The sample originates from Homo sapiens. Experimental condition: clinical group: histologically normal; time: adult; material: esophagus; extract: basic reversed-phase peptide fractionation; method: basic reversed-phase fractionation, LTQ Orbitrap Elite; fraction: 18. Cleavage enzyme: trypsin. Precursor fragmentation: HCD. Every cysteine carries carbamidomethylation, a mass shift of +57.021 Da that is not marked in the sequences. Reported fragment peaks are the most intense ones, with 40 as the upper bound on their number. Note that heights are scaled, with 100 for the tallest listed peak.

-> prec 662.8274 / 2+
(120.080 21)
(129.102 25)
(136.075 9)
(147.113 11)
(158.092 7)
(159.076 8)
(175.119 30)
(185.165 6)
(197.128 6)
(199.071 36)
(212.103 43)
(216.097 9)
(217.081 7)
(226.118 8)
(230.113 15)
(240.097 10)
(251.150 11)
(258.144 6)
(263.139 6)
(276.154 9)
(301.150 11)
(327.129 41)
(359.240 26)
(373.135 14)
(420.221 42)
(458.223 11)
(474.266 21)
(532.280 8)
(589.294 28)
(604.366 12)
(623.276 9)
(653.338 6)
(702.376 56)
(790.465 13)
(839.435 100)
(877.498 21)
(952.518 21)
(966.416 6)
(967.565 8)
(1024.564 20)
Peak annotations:
mz,ion
175.119,y_1+ +R
359.240,y_3+ +AL
474.266,y_4+ +D
589.294,y_5+ +D
702.376,y_6+ +L
839.435,y_7+ +H
420.221,y_7++
952.518,y_8+ +L
373.135,b_3+ +(ac)-DSQ
623.276,b_5+ +LH
966.416,b_8+ +LDD
158.092,y_1-NH3+
532.280,y_9-NH3++
217.081,a_2+
216.097,internal SQ
251.150,internal LH
Suggested sequence: (ac)-DSQLHLDDALR
Posterior probability: 0.99
Modifications: acetylation on the N-terminus
Mass error: -1.2 ppm
Backbone bonds with an ion: 7 of 10
From protein: Myosin-13 (MYH13, Q9UKX3)
Measured neutral mass: 1323.640 Da
Residues whose order the peaks leave open: D1-Q3, A9-L10